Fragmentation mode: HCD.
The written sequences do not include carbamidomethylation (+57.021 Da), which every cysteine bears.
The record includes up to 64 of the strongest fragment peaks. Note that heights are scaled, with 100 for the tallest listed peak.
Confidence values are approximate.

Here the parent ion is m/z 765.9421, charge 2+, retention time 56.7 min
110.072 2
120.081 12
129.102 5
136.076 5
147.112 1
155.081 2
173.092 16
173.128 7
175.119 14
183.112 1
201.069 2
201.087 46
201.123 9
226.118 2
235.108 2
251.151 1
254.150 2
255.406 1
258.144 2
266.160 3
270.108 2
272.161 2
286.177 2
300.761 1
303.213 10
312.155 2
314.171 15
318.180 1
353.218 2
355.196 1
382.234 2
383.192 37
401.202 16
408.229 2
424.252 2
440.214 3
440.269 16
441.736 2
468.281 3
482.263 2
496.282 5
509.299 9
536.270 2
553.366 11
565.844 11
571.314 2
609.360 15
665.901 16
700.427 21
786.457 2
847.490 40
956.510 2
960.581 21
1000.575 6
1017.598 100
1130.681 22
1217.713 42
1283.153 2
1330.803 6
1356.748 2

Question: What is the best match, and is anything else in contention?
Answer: AEISIGLFFLHKR, 99%

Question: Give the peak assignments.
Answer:
mz,ion
110.072,imm. H
120.081,imm. F
173.092,a2
173.128,internal IS-CO
175.119,y1
183.112,internal IS-H2O
201.087,b2
201.123,internal IS
251.151,internal LH
258.144,internal SIG
266.160,internal HK
286.177,a3
303.213,y2
314.171,b3
318.180,internal GLF
383.192,b4-H2O
401.202,b4
408.229,internal LFF
424.252,y6^2+
440.269,y3
496.282,b5-H2O
509.299,y8^2+
565.844,y9^2+
571.314,b6
609.360,y10^2+
665.901,y11^2+
700.427,y5
847.490,y6
960.581,y7
1000.575,y8-NH3
1017.598,y8
1130.681,y9
1217.713,y10
1330.803,y11
1356.748,b12

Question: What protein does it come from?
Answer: Protein kinase C alpha type (PRKCA, P17252), residues 445 to 457.

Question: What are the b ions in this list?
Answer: b2, b3, b4, b6 and b12.

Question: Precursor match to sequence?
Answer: Taking 765.9432 as the calculated m/z, the error equals -1.4 ppm.

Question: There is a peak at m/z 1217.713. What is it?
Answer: m/z 1217.713 is y10: the last 10 residues (SIGLFFLHKR), charge 1+.